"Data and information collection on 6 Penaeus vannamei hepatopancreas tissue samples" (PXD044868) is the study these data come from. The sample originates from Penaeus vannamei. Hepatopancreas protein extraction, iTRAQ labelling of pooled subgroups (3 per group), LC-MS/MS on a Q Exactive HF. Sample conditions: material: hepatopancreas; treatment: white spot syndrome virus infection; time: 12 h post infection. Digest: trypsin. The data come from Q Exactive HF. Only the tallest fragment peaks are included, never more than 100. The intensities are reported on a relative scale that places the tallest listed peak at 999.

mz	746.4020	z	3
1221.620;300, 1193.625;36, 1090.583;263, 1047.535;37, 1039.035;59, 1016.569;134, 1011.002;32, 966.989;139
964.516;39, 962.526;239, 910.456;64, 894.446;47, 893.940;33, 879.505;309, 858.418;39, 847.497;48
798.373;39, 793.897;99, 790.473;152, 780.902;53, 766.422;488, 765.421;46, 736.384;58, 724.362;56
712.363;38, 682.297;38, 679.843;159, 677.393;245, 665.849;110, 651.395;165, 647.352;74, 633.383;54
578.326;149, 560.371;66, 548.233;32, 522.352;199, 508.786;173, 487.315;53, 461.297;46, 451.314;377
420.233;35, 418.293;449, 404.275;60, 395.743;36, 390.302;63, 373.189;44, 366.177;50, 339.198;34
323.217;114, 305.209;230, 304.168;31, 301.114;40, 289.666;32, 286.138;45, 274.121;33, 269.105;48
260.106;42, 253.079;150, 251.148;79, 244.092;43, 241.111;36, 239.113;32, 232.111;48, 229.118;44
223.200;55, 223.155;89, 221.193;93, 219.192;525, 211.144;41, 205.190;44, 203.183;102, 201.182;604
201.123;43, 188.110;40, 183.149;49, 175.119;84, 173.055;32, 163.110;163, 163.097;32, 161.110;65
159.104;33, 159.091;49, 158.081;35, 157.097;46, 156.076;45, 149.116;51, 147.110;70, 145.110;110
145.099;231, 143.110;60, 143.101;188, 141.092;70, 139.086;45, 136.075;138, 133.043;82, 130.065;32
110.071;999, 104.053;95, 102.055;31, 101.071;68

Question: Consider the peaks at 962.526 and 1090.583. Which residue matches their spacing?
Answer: Subtraction gives 128.057, which matches the residue mass of glutamine (Q) (128.059).

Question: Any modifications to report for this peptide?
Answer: Yes, record an iTRAQ 8-plex tag on the N-terminus, carbamidomethylation on C2 and an iTRAQ 8-plex tag on K14.

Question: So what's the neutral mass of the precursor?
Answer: 2236.184 Da, found by subtracting 1.00728 from the m/z and multiplying the difference by 3.

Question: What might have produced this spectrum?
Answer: (+304.21)-IC(+57.02)VLGDQMHIDEAK(+304.21)
Match confidence: very high
Close rivals: none in contention

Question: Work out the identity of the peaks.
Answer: 451.314 is y1, 522.352 is y2, 651.395 is y3, 766.422 is y4, 879.505 is y5, 1016.569 is y6, 508.786 is y6²⁺, 724.362 is y10²⁺, 780.902 is y11²⁺, 910.456 is y13²⁺, 418.293 is b1, 578.326 is b2, 677.393 is b3, 790.473 is b4, 847.497 is b5, 962.526 is b6, 1090.583 is b7, 1221.620 is b8, 679.843 is b9²⁺, 736.384 is b10²⁺, 793.897 is b11²⁺, 858.418 is b12²⁺, 893.940 is b13²⁺, 633.383 is y3-H2O, 390.302 is a1, 1193.625 is a8, 173.055 is int(GD), 201.123 is int(ID-CO), 223.155 is int(HI-CO), 229.118 is int(ID), 232.111 is int(C(+57.02)V-CO), 241.111 is int(MH-CO), 244.092 is int(DQ), 251.148 is int(HI), 260.106 is int(C(+57.02)V), 269.105 is int(MH), 286.138 is int(LGD), 301.114 is int(GDQ), 366.177 is int(HID), 373.189 is int(C(+57.02)VL), 101.071 is immonium Q, 102.055 is immonium E, 104.053 is immonium M, 110.071 is immonium H, 133.043 is immonium C(cam), 305.209 is cleaved tag, 894.446 is b13²⁺ iso1

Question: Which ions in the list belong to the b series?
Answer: b1, b2, b3, b4, b5, b6, b7, b8, b9, b10, b11, b12 and b13.

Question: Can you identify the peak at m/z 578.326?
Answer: The m/z 578.326 peak is b2, meaning the first 2 residues (IC), charge 1+.

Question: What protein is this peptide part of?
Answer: Ribosomal protein (C7M84_018665, A0A3R7PEP7), residues 105 to 118.